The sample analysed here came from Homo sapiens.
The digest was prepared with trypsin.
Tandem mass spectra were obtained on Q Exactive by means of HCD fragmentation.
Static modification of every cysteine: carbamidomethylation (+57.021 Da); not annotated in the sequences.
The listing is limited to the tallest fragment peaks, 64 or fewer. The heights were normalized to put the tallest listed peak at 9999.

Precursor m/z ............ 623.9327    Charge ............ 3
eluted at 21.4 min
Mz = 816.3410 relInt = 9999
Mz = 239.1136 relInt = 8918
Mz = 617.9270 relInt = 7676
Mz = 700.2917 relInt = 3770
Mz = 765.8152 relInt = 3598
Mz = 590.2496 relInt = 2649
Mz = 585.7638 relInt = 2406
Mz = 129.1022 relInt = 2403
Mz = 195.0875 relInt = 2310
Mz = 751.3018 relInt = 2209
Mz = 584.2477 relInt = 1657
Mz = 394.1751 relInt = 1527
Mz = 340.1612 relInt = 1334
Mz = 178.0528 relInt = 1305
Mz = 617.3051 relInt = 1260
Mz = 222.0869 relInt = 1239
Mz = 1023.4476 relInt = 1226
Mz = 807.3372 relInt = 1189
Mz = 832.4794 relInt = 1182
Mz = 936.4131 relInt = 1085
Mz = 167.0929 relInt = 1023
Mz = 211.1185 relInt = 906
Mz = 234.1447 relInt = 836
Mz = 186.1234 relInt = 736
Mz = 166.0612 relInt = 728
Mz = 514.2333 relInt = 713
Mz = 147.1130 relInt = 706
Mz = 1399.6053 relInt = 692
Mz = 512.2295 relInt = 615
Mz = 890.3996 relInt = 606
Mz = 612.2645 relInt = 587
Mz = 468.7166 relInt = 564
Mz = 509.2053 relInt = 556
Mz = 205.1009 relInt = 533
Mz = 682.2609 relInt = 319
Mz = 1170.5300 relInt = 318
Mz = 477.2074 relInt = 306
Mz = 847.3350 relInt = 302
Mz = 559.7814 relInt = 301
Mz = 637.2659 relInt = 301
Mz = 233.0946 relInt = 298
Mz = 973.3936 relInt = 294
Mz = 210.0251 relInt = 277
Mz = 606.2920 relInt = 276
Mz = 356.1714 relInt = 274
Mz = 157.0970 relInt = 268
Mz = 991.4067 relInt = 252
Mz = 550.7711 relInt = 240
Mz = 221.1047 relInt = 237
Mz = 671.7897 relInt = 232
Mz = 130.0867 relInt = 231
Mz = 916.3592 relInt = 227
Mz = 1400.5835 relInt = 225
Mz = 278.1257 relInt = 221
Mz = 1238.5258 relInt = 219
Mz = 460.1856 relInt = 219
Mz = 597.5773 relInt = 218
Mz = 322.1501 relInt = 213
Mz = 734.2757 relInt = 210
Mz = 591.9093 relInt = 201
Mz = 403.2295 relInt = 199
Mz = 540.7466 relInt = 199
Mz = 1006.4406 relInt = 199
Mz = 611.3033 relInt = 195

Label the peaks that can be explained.
147.1130 (y1), 234.1447 (y2), 394.1751 (y3), 509.2053 (y4), 637.2659 (y5), 751.3018 (y6), 936.4131 (y8), 468.7166 (y8^2), 1023.4476 (y9), 512.2295 (y9^2), 1170.5300 (y10), 585.7638 (y10^2), 671.7897 (y12^2), 1399.6053 (y13), 700.2917 (y13^2), 765.8152 (y14^2), 816.3410 (y15^2), 590.2496 (y16^3), 239.1136 (b2), 340.1612 (b3), 847.3350 (b8), 991.4067 (b10), 129.1022 (y1-H2O), 130.0867 (y1-NH3), 734.2757 (y6-NH3), 1006.4406 (y9-NH3), 807.3372 (y15-H2O^2), 221.1047 (b2-H2O), 322.1501 (b3-H2O), 682.2609 (b7-H2O), 916.3592 (b9-H2O), 973.3936 (b10-H2O), 211.1185 (a2), 617.9270 (precursor-H2O^3), 186.1234 (int GK), 205.1009 (int TM-CO), 233.0946 (int TM)

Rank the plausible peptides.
{"THTMGGDFSGKNQDCSK": 0.99}